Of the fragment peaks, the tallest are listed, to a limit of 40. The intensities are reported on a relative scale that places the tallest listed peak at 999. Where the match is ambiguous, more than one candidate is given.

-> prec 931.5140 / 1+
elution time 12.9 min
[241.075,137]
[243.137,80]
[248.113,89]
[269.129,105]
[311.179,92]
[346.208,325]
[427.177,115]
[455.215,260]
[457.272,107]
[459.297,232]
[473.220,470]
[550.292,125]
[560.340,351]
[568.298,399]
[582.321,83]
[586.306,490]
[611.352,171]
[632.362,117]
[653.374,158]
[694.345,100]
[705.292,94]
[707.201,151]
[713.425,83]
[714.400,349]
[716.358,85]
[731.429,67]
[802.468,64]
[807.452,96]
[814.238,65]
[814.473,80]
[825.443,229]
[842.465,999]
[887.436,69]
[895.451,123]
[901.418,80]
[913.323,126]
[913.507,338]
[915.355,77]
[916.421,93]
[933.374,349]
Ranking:
1) EIETLKQA - firm, 99%
Bond coverage: 7 of 7
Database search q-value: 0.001
Protein: CAP-Gly domain-containing linker protein 1 (CLIP1, P30622)
Location: 1157-1164
Precursor neutral mass: 930.507 Da
Assigned peaks: b2 = 243.137; y3 = 346.208; b4-H2O = 455.215; int. IETL = 457.272; y4 = 459.297; b4 = 473.220; y5 = 560.340; b5-H2O = 568.298; b5 = 586.306; b6 = 714.400; y7 = 802.468; a7 = 814.473; b7-NH3 = 825.443; b7 = 842.465; p-H2O = 913.507

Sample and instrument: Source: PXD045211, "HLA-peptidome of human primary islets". Sample organism: Homo sapiens. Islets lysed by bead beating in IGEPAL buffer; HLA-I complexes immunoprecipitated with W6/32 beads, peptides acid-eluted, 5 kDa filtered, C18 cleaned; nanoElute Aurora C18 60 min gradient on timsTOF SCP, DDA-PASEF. Sample conditions: material: pancreatic islets; clinical group: non-diabetic donor; treatment: none (untreated); extract: HLA class I-bound peptides (W6/32 immunoprecipitation). These peptides were analyzed without prior protease digestion. The mass spectrometer was timsTOF SCP.